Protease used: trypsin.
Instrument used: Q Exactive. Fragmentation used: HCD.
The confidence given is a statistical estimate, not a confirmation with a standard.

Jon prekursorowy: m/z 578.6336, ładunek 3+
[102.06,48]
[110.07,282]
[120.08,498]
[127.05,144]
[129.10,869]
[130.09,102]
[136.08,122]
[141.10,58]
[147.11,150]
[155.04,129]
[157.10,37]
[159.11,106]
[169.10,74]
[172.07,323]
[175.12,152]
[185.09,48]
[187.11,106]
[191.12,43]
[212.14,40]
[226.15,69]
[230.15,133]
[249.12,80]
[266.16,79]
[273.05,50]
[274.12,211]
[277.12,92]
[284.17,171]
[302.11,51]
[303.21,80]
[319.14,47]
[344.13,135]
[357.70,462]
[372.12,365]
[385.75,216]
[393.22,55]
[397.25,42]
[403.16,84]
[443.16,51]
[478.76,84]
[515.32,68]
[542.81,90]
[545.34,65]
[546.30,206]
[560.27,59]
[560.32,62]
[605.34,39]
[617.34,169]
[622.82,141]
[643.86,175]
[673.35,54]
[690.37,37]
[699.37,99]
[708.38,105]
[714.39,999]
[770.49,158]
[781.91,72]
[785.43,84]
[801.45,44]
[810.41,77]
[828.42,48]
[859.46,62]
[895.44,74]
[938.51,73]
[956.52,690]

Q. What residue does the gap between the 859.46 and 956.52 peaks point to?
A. The gap is 97.06, which matches proline (P), residue mass 97.05.

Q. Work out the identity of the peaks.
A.
mz,ion
102.06,Imm-E
110.07,Imm-H
120.08,Imm-F
129.10,y1-H2O
130.09,y1-NH3
136.08,Imm-Y
147.11,y1
155.04,b2-NH3
172.07,b2
266.16,y2-H2O
284.17,y2
302.11,b3-NH3
319.14,b3
393.22,y6-NH3++
397.25,y3
478.76,y8++
542.81,y9++
560.27,internal PGELY
560.32,y4
643.86,y11++
699.37,y12-H2O++
708.38,y12++
781.91,y13++
785.43,y6-NH3
859.46,y7
938.51,y8-H2O
956.52,y8

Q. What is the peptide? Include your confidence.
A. GNFETTKPGELYIHK
P(correct): 99%

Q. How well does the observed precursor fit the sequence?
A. The error is +0.3 ppm, given a calculated m/z of 578.6334.

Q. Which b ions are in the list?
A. b2 and b3.

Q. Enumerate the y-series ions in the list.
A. y1, y2, y3, y4, y7, y8, y9, y11, y12 and y13.